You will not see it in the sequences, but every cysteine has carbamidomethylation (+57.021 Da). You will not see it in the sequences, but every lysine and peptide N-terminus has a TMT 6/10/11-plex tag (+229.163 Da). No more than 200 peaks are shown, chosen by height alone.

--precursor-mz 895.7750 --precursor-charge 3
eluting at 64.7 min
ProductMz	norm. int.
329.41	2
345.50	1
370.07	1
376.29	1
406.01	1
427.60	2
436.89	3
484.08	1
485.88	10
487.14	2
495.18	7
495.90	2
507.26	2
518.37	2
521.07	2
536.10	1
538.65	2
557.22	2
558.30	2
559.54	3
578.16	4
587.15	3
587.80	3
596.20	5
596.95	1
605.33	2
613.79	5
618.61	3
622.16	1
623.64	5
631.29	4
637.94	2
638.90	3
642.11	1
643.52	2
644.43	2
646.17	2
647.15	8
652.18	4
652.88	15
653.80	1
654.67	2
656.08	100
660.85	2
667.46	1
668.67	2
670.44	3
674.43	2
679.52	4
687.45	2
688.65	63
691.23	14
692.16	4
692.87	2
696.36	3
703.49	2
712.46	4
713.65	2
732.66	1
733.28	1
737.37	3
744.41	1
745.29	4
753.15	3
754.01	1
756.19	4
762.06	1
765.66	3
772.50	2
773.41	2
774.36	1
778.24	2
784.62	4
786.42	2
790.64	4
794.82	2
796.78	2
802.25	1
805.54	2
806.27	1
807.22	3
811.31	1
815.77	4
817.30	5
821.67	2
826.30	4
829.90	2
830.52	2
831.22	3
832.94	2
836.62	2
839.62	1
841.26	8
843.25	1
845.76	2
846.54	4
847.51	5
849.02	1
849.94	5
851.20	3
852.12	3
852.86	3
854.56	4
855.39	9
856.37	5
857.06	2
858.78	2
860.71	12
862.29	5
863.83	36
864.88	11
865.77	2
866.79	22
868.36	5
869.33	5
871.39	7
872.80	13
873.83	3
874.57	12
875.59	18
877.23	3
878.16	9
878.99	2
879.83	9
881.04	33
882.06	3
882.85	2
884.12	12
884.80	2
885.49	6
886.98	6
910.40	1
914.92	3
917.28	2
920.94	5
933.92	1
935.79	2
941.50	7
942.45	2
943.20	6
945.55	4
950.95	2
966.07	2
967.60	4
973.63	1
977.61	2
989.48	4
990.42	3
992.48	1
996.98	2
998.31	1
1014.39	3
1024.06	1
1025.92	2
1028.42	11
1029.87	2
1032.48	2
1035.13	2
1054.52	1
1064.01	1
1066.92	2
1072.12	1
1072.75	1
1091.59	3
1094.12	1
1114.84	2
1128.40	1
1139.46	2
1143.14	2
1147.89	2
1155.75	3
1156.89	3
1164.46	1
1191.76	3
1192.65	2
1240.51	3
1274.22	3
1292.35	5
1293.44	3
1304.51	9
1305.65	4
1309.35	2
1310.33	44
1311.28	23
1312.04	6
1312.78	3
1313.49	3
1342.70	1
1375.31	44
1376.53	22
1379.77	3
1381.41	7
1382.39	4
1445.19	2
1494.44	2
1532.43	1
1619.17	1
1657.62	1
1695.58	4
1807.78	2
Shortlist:
- VSGSATGTVSDLAPGQSGMDDM[+15.9949]K (prob. 0.45)
- VSGSATGTVSDLAPGQSGM[+15.9949]DDMK (prob. 0.45)
Neutral mass: 2684.303 Da
Marked peaks for the first candidate: b_5 = 631.29, b_12(2+) = 652.88, y_10(2+) = 656.08, b_13(2+) = 688.65, y_11(2+) = 691.23, y_4 = 753.15, y_4+i = 754.01, b_17-18(2+) = 863.83, b_17(2+) = 872.80, y_5 = 884.12, b_9 = 989.48, y_7 or y_18(2+) = 1028.42, y_10-18 = 1292.35, b_12 = 1304.51, b_12+i = 1305.65, y_10 = 1310.33, y_10+i = 1311.28, b_13 = 1375.31, y_11 = 1381.41, y_11+i = 1382.39

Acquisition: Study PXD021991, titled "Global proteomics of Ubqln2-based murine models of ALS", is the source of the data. Species in the dataset: Homo sapiens and Mus musculus. Sample details: material: hippocampus; tmt channels: Ubqln2 knockout and wild type littermates mixed; method: TMT10-plex SPS-MS3, Orbitrap Fusion; fraction: 1. Peptides were produced with trypsin as the protease. The technique used to fragment the peptides was CID. Fragments were measured at unit resolution, so match them within 0.5 m/z.